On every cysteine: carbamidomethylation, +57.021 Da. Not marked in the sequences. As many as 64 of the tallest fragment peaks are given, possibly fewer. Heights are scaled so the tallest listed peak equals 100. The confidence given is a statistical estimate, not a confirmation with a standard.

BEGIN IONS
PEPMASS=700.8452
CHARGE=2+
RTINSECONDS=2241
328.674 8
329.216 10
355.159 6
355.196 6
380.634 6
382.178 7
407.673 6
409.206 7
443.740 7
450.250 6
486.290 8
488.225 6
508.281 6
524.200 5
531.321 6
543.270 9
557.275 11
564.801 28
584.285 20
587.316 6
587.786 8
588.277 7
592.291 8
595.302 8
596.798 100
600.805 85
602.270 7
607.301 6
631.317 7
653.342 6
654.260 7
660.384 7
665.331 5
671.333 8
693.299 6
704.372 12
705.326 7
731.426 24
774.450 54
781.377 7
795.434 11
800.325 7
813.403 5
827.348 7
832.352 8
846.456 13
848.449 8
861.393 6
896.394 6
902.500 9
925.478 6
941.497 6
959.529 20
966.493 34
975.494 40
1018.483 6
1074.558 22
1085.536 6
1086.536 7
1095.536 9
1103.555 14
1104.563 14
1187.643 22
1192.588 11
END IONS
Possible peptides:
1. EAPQEDAQMIIR 0.99
Chemical formula: C58H97N17O21S | Calculated mass: 1399.6766 Da | Explained intensity: 27% | Neutral mass: 1399.676 Da | Termini: one end was not made by the enzyme | Residues the ladder does not order: E1-A2, Q8-R12
Identified fragments: 355.159 int. PQE, 543.270 y9-H2O++, 592.291 y10-NH3++, 600.805 y10++, 660.384 y5, 731.426 y6, 846.456 y7, 975.494 y8, 1085.536 y9-H2O, 1086.536 y9-NH3, 1103.555 y9, 1104.563 y9 M+1

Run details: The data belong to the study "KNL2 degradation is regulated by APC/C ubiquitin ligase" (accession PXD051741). Organism(s): Arabidopsis thaliana. Sample details: extract: IgG bead affinity purification, in-gel tryptic digest. Digested with trypsin. For these measurements the instrument was maXis.